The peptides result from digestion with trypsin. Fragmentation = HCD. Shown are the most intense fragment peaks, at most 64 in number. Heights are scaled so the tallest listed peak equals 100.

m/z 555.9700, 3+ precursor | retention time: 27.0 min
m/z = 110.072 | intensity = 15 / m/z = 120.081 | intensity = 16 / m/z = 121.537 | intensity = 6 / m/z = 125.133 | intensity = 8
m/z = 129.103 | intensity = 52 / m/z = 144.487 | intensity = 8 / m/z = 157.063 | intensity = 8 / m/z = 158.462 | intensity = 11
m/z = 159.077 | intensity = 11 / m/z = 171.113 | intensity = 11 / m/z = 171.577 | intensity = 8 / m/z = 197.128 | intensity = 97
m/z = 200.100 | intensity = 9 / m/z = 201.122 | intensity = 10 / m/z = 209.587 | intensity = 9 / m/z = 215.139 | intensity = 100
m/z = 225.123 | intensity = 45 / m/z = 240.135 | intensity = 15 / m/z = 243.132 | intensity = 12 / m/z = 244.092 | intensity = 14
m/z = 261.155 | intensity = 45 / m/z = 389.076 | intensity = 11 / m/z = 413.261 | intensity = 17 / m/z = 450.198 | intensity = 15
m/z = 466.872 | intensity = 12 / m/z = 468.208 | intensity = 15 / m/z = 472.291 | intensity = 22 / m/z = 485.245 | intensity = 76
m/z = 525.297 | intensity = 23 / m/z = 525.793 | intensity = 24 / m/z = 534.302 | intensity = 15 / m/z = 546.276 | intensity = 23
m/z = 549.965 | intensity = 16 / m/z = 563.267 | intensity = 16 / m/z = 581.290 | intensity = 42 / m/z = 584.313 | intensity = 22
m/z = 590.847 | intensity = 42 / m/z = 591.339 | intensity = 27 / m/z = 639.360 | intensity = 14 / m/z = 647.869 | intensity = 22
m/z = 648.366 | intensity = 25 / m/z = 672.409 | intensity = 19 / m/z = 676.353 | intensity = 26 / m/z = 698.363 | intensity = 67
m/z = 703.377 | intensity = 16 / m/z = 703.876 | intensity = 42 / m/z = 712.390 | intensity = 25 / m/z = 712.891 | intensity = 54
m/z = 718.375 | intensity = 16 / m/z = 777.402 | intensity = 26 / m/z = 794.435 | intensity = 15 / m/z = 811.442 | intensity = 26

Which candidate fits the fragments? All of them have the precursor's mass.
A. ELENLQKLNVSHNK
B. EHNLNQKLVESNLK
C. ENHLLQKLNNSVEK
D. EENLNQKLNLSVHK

ELENLQKLNVSHNK, listed as A. Ion types: b and y; matched: 12 for A, 0 for B, 1 for C and 2 for D.

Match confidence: 99%
Peak annotations: y(2) (261.155); y(4) (485.245); y(5) (584.313); y(6) (698.363); y(7) (811.442); y(9)++ (534.302); y(10)++ (590.847); y(11)++ (647.869); y(12)++ (712.390); b(2) (243.132); b(10)++ (591.339); b(12)++ (703.377); y(1)-H2O (129.103); y(9)-H2O++ (525.297); y(9)-NH3++ (525.793); y(11)-NH3++ (639.360); y(12)-NH3++ (703.876); b(2)-H2O (225.123); b(4)-H2O (468.208); b(5)-H2O (581.290); a(2) (215.139); precursor-H2O+++ (549.965); internal EN (244.092); immonium H (110.072); y(11)++ 13C (648.366)